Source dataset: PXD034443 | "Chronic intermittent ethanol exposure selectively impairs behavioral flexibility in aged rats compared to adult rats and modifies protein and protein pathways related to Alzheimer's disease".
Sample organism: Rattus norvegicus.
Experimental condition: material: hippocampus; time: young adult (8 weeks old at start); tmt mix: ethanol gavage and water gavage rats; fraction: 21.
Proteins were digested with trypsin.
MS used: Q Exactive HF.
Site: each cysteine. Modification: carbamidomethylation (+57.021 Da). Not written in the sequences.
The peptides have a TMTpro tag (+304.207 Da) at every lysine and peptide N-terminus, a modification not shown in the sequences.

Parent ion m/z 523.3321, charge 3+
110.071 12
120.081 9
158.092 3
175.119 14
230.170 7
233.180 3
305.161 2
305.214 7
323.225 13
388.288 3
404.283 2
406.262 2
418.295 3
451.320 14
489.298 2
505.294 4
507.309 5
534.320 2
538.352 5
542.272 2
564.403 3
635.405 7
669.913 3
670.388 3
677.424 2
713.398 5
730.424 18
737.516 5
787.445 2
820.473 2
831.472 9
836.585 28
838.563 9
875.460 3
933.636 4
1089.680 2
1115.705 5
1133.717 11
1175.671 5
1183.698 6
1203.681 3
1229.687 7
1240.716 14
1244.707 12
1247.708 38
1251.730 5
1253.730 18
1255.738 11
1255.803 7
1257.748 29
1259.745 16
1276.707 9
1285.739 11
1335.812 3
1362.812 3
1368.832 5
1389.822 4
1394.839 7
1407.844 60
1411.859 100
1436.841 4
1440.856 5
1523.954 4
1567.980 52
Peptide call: KTPPTLFR
Confidence in the match: probable
Could also be: nothing close
Modifications: only the fixed ones
Formula: C61[13C]14H124N14[15N]4O17
Calculated mass: 1566.9743 Da
Precursor mass error: +0.1 ppm
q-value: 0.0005
Neutral mass: 1566.974 Da
Annotated peaks: 120.081 (Imm-F) | 158.092 (y1-NH3) | 175.119 (y1) | 305.161 (y2-NH3) | 305.214 (cleaved tag) | 713.398 (y6-NH3) | 730.424 (y6) | 737.516 (b1) | 831.472 (y7) | 838.563 (b2) | 1115.705 (b5-H2O) | 1133.717 (b5) | 1567.980 (prec)